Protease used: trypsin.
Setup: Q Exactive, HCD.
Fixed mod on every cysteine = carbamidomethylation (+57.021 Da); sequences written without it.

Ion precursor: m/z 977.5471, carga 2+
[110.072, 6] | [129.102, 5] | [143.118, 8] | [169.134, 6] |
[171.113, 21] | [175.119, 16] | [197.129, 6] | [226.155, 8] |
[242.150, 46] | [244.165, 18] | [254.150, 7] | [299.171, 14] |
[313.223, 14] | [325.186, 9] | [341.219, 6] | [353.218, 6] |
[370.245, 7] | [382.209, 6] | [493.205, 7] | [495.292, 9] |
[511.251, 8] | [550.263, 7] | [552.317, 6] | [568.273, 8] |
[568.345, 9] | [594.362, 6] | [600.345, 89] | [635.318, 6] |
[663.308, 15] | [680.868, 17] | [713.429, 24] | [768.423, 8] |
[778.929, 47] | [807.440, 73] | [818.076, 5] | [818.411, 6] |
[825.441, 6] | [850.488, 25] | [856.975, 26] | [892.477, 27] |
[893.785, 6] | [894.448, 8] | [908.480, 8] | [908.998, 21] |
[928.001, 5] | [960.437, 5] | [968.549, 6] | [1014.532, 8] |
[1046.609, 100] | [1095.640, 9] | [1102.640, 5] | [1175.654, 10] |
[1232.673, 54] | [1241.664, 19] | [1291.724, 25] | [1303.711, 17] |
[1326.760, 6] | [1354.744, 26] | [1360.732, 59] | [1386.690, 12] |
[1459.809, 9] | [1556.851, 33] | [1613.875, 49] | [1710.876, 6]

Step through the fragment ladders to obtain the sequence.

Precursor record: m/z 977.5471 | charge 2+ | neutral mass 1953.080 Da.

y ladder from the C-terminus, baseline water + proton = 19.018:
y1 175.119: +156.101 = R
y? 600.345: +425.226 = a stretch that the mass alone does not identify
y? 713.429: +113.084 = L/I
y? 850.488: +137.059 = H
y? 1046.609: +196.121 = a gap (could be P + V, in either order)
y? 1175.654: +129.045 = E
y? 1232.673: +57.019 = G
y? 1303.711: +71.038 = A
y? 1360.732: +57.021 = G
y? 1459.809: +99.077 = V
y? 1556.851: +97.042 = P
y? 1613.875: +57.024 = G
Intact peptide (MH+) less the final y ion: 340.21 = a stretch that the mass alone does not identify

b ions read from the N-terminal end; the starting point is a proton (1.007):
b2 171.113: +170.106 = a gap (could be A + V, or G + L/I, in either order)
b3 242.150: +71.037 = A
b4 341.219: +99.069 = V
b6 495.292: +154.073 = a gap (could be G + P, in either order)
b7 594.362: +99.070 = V
b? 908.480: +314.118 = a gap (could be Q + W, in either order)
b? 1241.664: +333.184 = a stretch that the mass alone does not identify
b? 1354.744: +113.080 = L/I

So far the sequence reads <170.106>AVGPVGAGE<196.121>HL<425.226>R, with masses in place of the unread parts. L = Leu or Ile.

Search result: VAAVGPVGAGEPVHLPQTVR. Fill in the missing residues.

170.106: VA, 170.106 by calculation
196.121: PV, 196.121 by calculation
425.226: PQTV, 425.227 by calculation
Total: 1953.080 Da calculated, 1953.080 Da from the precursor.

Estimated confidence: very high, 99%
Peak assignments: {"y9+": 1046.609, "y5+": 600.345, "y16++": 807.440, "y13+": 1360.732, "y11+": 1232.673, "y16+": 1613.875, "y15++": 778.929, "b3+": 242.150, "y15+": 1556.851, "b15+": 1354.744, "y17++": 856.975, "y7+": 850.488, "y6+": 713.429, "b2+": 171.113, "b14+": 1241.664, "y12+": 1303.711, "y13++": 680.868, "y1+": 175.119, "a4+": 313.223, "internal-AAVG": 299.171, "y10+": 1175.654, "internal-AVGP": 325.186, "y14+": 1459.809, "b6+": 495.292, "b11+": 908.480, "a2+": 143.118, "internal-PVGAGE": 511.251, "internal-VGP": 254.150, "b4+": 341.219, "internal-PVGAG": 382.209, "internal-VGPV": 353.218, "parent-H2O++": 968.549, "internal-PV": 197.129, "b7+": 594.362, "imm. H": 110.072, "internal-PV-CO": 169.134, "a15+": 1326.760}
Probable co-eluting peptide: VAPEEHPTLLTEAPLNPK [z=2] - y2+ 244.165, y5+ 568.345, b6+ 663.308, y7+ 768.423, y10+ 1095.640